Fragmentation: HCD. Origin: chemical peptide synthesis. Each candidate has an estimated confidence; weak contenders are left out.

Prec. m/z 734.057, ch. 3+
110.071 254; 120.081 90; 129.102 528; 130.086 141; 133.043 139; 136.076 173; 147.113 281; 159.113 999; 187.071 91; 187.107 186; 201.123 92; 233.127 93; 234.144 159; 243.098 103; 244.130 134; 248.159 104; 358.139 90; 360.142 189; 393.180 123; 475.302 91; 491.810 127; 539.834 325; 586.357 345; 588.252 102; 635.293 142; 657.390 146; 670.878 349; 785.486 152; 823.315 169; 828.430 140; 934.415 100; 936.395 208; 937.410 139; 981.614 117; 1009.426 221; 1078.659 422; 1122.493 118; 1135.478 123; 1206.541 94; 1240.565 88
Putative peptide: SVGEC[Carbamidomethyl]TTHHLPPVKAPLQTK - firm
Chemical formula: C96H158N28O29S
Calculated monoisotopic mass: 2199.1470 Da
Share of listed intensity explained: 61%
Cleavages seen: 10 of 19
Neutral mass: 2199.149 Da
Annotation: 110.071 H immonium, 129.102 y1-H2O, 130.086 y1-NH3, 133.043 C(cam) immonium, 147.113 y1, 159.113 a2, 187.071 int. GE, 187.107 b2, 244.130 b3, 248.159 y2, 539.834 y10^2+, 586.357 y5, 657.390 y6, 785.486 y7, 981.614 y9, 1009.426 b9, 1078.659 y10, 1122.493 b10